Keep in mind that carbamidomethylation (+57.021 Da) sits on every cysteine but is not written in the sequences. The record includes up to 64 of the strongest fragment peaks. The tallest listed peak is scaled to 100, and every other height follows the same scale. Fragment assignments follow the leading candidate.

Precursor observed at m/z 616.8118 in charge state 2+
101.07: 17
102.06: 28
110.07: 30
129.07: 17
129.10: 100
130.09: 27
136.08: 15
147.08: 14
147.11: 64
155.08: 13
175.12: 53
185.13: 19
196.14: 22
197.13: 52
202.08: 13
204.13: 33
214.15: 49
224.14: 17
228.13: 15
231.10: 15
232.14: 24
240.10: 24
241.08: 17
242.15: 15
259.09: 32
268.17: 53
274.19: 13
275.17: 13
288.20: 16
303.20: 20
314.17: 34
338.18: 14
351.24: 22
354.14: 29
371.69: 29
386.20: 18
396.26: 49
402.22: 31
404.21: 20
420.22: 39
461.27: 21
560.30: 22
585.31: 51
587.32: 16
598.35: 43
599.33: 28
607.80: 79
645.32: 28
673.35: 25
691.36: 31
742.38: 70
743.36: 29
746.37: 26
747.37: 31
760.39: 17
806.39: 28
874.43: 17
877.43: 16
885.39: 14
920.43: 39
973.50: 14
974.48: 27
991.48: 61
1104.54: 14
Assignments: 147.11 = y1, 461.27 = y4, 691.36 = y6, 806.39 = y7, 920.43 = y8, 991.48 = y9, 1104.54 = y10, 242.15 = b2, 129.10 = y1-H2O, 130.09 = y1-NH3, 673.35 = y6-H2O, 224.14 = b2-H2O, 101.07 = a1, 214.15 = a2, 607.80 = precursor-H2O++, 102.06 = Imm-E
Leading candidate: QLANDTENSIK
Conf.: 0.50
Lower-ranked matches: QLANDTENSLK [0.50]
Observed mass: 1231.609 Da

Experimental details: Protease for the digest: trypsin. Fragmentation was carried out by HCD.